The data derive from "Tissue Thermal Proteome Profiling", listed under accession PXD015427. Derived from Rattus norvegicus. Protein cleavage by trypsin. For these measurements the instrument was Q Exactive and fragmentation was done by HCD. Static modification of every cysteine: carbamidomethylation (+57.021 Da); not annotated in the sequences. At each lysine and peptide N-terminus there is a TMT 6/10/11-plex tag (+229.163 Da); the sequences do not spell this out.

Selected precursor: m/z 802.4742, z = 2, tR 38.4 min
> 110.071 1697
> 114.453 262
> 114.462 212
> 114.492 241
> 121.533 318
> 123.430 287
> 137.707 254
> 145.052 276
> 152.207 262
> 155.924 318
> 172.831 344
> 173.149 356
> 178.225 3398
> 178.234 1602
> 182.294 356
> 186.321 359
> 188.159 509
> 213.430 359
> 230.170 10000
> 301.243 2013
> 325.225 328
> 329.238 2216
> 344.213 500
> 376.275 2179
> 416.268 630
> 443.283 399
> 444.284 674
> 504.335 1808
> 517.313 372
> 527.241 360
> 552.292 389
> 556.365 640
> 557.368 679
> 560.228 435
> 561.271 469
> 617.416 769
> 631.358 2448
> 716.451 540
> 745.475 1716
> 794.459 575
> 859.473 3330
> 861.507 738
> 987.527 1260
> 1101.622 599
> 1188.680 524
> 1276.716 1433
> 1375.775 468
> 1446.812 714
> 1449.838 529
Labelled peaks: 230.17 is whole tag | 859.47 is b_6 | 631.36 is b_4 | 329.24 is b_1 | 376.28 is y_1 | 301.24 is a_1 | 504.34 is y_2 | 745.48 is y_4 | 987.53 is b_7 | 617.42 is y_3 | 416.27 is b_2 | 1188.68 is y_8 | 517.31 is b_3
Peptide: VSTNIDQLQK (confident, 99%)
Mods: only the fixed ones
Monoisotopic mass: 1602.9347 Da
Precursor error: -0.5 ppm
Backbone bonds with an ion: 8 of 9
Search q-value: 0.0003
Organism: Rattus norvegicus
Neutral mass: 1602.934 Da
Residues the ladder does not order: I5-D6